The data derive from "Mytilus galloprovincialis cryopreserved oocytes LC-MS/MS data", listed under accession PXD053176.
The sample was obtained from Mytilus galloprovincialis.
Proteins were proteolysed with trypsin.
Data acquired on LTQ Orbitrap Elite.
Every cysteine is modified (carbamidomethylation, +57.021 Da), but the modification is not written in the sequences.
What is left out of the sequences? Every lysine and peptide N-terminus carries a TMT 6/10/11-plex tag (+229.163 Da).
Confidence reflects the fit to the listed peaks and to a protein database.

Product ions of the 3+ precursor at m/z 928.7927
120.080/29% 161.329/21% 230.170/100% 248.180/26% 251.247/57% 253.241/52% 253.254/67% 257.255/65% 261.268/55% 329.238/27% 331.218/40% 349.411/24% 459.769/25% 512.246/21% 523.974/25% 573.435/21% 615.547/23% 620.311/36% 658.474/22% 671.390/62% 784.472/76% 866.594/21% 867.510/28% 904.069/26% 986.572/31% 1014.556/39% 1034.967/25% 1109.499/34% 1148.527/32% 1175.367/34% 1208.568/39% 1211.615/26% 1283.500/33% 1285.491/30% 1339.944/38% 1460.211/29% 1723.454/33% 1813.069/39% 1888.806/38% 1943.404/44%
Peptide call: TPVSGLTEMSMNVVFNNNPSNFR - probable
Modifications: only the fixed ones | Molecular formula: C117[13C]4H191N32[15N]O38S2 | Mass error: -0.4 ppm | Matched intensity: 34% | Backbone bonds with an ion: 7 of 22 | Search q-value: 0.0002 | Source protein: Vitellogenin domain-containing protein (MGAL_10B060088, A0A8B6F476) | Protein positions: 3976-3998 | Organism: Mytilus galloprovincialis | Stretches of unproven order: P2-G5, T7-E8, M9-V13, F15-N18, P19-R23
Fragment matches: 120.08: Imm-F, 230.17: whole tag, 331.22: b1, 620.31: y5, 671.39: b5, 784.47: b6, 867.51: b7-H2O, 986.57: a8, 1014.56: b8, 1109.50: y9, 1208.57: y10